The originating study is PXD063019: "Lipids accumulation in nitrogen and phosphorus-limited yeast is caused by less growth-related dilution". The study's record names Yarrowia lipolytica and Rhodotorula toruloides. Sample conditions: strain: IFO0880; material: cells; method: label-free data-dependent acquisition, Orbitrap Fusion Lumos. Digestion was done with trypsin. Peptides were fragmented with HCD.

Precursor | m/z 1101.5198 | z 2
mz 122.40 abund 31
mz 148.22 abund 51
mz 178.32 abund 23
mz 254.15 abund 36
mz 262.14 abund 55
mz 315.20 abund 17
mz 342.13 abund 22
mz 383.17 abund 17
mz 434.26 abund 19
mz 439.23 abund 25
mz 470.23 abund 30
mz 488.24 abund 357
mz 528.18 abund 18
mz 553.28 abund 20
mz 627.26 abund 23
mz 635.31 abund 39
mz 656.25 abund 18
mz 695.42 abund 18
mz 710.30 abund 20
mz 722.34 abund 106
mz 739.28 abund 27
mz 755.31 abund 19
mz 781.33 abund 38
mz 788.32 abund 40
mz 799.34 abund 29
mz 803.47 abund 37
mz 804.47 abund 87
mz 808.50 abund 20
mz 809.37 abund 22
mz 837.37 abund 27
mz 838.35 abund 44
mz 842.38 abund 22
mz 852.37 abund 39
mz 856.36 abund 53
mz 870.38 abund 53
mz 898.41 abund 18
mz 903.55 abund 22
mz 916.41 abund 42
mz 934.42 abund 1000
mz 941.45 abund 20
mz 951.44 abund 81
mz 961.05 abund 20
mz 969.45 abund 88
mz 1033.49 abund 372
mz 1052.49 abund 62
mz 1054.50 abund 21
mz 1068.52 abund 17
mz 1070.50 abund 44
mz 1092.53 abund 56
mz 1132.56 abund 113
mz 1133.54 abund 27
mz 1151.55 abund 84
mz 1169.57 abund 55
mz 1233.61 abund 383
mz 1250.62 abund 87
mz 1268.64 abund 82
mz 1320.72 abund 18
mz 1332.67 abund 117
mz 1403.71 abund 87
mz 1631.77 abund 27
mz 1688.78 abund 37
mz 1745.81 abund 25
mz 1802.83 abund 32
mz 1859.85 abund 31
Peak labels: y8 934.42, y11 1233.61, y9 1033.49, y4 488.24, y12 1332.67, y10 1132.56, y6 722.34, b11 969.45, b14-18 1250.62, y13 1403.71, b13-18 1151.55, b14 1268.64, b11-18 951.44, b12-18 1052.49, prec-18^2 1092.53, y2 262.14, b13 1169.57, b10 870.38, b12 1070.50, y8-18 916.41, b10-18 852.37, y5 635.31, b9-18 781.33, y15 1688.78, b3-18 254.15, y17 1802.83, y18 1859.85, y4-18 470.23, b9 799.34, y14 1631.77, y7 837.37, y16 1745.81, b6-18 439.23, int(PED) 342.13, a10 842.38, b8-18 553.28
ID: LTGAGGGGC(nem)AVTVVPDSFPEDK, 0.99
Modified residues: N-ethylmaleimide on C9 | Formula: C95H148N24O34S | Error: -2.7 ppm | Explained intensity: 83% | Bonds covered: 16 of 21 | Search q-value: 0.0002 | Precursor neutral mass: 2201.025 Da | Order not shown by the fragments: L1-A4, P19-E20, D21-K22